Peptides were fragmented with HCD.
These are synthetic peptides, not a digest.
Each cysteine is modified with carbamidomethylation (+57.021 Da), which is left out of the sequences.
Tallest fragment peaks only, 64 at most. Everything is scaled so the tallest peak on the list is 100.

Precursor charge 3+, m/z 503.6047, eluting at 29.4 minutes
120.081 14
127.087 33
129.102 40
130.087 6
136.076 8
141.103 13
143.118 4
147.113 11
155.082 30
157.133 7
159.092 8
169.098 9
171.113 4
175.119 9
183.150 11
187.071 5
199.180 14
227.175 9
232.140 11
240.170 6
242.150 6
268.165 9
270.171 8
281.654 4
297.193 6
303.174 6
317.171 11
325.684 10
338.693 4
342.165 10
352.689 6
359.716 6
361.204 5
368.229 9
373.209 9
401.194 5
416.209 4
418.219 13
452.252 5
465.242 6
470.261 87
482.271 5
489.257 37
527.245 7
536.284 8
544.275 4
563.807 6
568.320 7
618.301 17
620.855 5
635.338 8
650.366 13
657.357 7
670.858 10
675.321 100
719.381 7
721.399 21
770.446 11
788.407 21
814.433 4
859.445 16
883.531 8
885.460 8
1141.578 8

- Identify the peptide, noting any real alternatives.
  APAKGPQALGEAWGR [very high]

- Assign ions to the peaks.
  internal GP-CO at 127.09, a2 at 141.10, internal LG-CO at 143.12, internal GP at 155.08, W immonium at 159.09, b2 at 169.10, internal LG at 171.11, y1 at 175.12, internal GE at 187.07, y2 at 232.14, internal ALG at 242.15, internal PAK at 297.19, b7-NH3++ at 317.17, b7++ at 325.68, b8-NH3++ at 352.69, b8++ at 361.20, b4 at 368.23, y3-NH3 at 401.19, y3 at 418.22, y4 at 489.26, y5 at 618.30, y12++ at 635.34, b7 at 650.37, y13++ at 670.86, y6 at 675.32, y14++ at 719.38, b8 at 721.40, y7 at 788.41, y8 at 859.45, y11 at 1141.58

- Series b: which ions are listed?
  b2, b4, b7 and b8.